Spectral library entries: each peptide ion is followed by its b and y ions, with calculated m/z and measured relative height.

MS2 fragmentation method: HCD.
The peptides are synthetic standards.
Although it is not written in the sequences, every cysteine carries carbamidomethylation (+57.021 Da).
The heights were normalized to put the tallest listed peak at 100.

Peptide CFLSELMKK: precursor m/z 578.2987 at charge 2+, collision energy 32
[
147.1128 ... 95 "y1"
275.2078 ... 32 "y2"
308.1064 ... 100 "b2"
406.2483 ... 11 "y3"
421.1904 ... 21 "b3"
519.3323 ... 14 "y4"
648.3749 ... 16 "y5"
735.4069 ... 90 "y6"
848.4910 ... 89 "y7"
995.5594 ... 15 "y8"
]

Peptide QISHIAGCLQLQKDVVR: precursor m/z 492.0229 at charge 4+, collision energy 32
[
175.1190 ... 25 "y1"
242.1499 ... 21 "b2"
274.1874 ... 9 "y2"
308.6925 ... 6 "y5++"
329.1819 ... 2 "b3"
354.1954 ... 3 "b7++"
372.7218 ... 4 "y6++"
373.2558 ... 26 "y3"
420.2361 ... 16 "y10+++"
429.2638 ... 21 "y7++"
434.2107 ... 3 "b8++"
439.2432 ... 3 "y11+++"
466.2408 ... 14 "b4"
488.2827 ... 61 "y4"
490.7527 ... 8 "b9++"
493.2931 ... 27 "y8++"
500.6169 ... 4 "y13+++"
546.3032 ... 18 "y14+++"
549.8351 ... 41 "y9++"
575.3139 ... 31 "y15+++"
611.3240 ... 3 "b11++"
613.0086 ... 5 "y16+++"
616.3777 ... 42 "y5"
629.8505 ... 31 "y10++"
650.3621 ... 40 "b6"
658.3612 ... 94 "y11++"
675.3533 ... 8 "b12++"
693.8798 ... 100 "y12++"
707.3835 ... 10 "b7"
744.4363 ... 40 "y6"
750.4218 ... 23 "y13++"
857.5203 ... 30 "y7"
867.4141 ... 3 "b8"
985.5789 ... 11 "y8"
]

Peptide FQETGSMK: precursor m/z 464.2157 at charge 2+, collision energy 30
[
147.1128 ... 11 "y1"
262.1309 ... 2 "y5++"
276.1343 ... 34 "b2"
278.1533 ... 12 "y2"
365.1853 ... 6 "y3"
390.6815 ... 3 "y7++"
405.1768 ... 4 "b3"
422.2068 ... 18 "y4"
523.2545 ... 34 "y5"
652.2971 ... 100 "y6"
780.3557 ... 23 "y7"
]

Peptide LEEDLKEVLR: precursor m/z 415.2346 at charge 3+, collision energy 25
[
175.1190 ... 6 "y1"
243.1339 ... 22 "b2"
288.2030 ... 7 "y2"
379.2502 ... 35 "y6++"
387.2714 ... 5 "y3"
436.7636 ... 10 "y7++"
487.2035 ... 8 "b4"
501.2849 ... 61 "y8++"
516.3140 ... 25 "y4"
565.8062 ... 100 "y9++"
644.4090 ... 8 "y5"
]

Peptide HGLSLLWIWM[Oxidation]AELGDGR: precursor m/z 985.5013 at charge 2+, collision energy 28
[
175.1190 ... 16 "y1"
195.0876 ... 38 "b2"
232.1404 ... 57 "y2"
308.1717 ... 28 "b3"
347.1674 ... 6 "y3"
395.2037 ... 16 "b4"
404.1888 ... 19 "y4"
508.2878 ... 43 "b5"
517.2729 ... 26 "y5"
621.3719 ... 100 "b6"
717.3526 ... 21 "y7"
807.4512 ... 56 "b7"
864.3880 ... 23 "y8"
920.5353 ... 64 "b8"
1050.4673 ... 73 "y9"
1106.6145 ... 18 "b9"
1163.5514 ... 54 "y10"
1349.6307 ... 65 "y11"
1453.7296 ... 7 "b12"
1462.7147 ... 21 "y12"
1662.8308 ... 8 "y14"
]

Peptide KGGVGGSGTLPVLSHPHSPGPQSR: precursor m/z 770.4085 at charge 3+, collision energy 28
[
175.1190 ... 12 "y1"
186.1237 ... 7 "b2"
342.2136 ... 14 "b4"
456.2509 ... 17 "b11++"
456.2565 ... 17 "b6"
481.7438 ... 38 "y9++"
543.2885 ... 5 "b7"
550.2732 ... 11 "y10++"
562.3271 ... 5 "b13++"
593.7892 ... 10 "y11++"
641.3365 ... 37 "y6"
650.3312 ... 9 "y12++"
674.3726 ... 16 "b15++"
701.3577 ... 5 "b9"
728.3686 ... 33 "y7"
748.3918 ... 28 "y14++"
791.4285 ... 9 "b17++"
814.4418 ... 16 "b10"
834.9445 ... 12 "b18++"
855.4577 ... 6 "y16++"
865.4275 ... 18 "y8"
883.9684 ... 7 "y17++"
927.4845 ... 9 "y18++"
955.9952 ... 16 "y19++"
962.4802 ... 100 "y9"
984.5059 ... 37 "y20++"
1010.5629 ... 10 "b12"
1034.0402 ... 9 "y21++"
1062.5509 ... 10 "y22++"
1091.0616 ... 30 "y23++"
1099.5392 ... 6 "y10"
1123.6470 ... 10 "b13"
1186.5712 ... 5 "y11"
1210.6790 ... 16 "b14"
1347.7379 ... 13 "b15"
1495.7765 ... 7 "y14"
]

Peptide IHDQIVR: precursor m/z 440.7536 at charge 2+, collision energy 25
[
175.1190 ... 5 "y1"
251.1503 ... 25 "b2"
274.1874 ... 1 "y2"
366.1772 ... 4 "b3"
384.2116 ... 100 "y6++"
387.2714 ... 2 "y3"
494.2358 ... 1 "b4"
515.3300 ... 9 "y4"
607.3198 ... 1 "b5"
630.3569 ... 56 "y5"
706.3882 ... 1 "b6"
767.4158 ... 4 "y6"
]